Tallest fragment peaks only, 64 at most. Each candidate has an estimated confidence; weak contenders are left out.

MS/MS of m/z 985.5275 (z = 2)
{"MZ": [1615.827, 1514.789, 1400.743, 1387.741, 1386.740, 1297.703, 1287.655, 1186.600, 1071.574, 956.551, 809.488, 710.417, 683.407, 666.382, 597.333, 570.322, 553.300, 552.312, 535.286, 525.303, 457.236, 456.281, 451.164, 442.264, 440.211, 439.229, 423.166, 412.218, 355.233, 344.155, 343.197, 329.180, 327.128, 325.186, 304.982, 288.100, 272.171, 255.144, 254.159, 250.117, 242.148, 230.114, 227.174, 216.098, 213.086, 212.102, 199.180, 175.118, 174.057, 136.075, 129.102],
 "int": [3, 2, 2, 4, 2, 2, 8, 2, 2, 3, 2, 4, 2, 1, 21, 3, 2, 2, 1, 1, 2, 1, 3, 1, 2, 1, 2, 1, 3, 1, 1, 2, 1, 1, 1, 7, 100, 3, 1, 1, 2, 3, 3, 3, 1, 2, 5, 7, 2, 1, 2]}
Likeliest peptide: ILQTNITDDFVIPLDPR (confidence 99%)
Elemental formula: C89H144N22O28; Mass error: -5.9 ppm; Share of listed intensity explained: 84%; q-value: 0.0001; Protein: Midasin (Mdn1, A2ANY6); Location: 2577-2593; Protein's organism: Mus musculus; Measured neutral mass: 1969.040 Da; Order not fixed by the main ion series: P13-D15
Fragment assignments: y2+ = 272.171 | y5+ = 597.333 | y11+ = 1287.655 | y1+ = 175.118 | a2+ = 199.180 | y6+ = 710.417 | b2+ = 227.174 | y8+ = 956.551 | b3+ = 355.233 | y2-NH3+ = 255.144 | b5+ = 570.322 | y14+ = 1615.827 | int(TN) = 216.098 | int(QT) = 230.114 | y9+ = 1071.574 | int(LQ) = 242.148 | int(TNI) = 329.180 | b6+ = 683.407 | y10+ = 1186.600 | y12+ = 1400.743 | b5-NH3+ = 553.300 | int(QT-H2O) = 212.102 | int(LQTN) = 457.236 | y7+ = 809.488 | y13+ = 1514.789 | b5-H2O+ = 552.312 | int(QTN) = 344.155 | y2-H2O+ = 254.159 | b6-NH3+ = 666.382 | int(LQT) = 343.197 | int(LQT-H2O) = 325.186 | b4+ = 456.281 | int(DP) = 213.086

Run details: The specimen is from Mus musculus. Sample conditions: material: male germ cells; fraction: fraction 3. Proteolysis: trypsin. Recorded with HCD fragmentation (instrument: Q Exactive HF).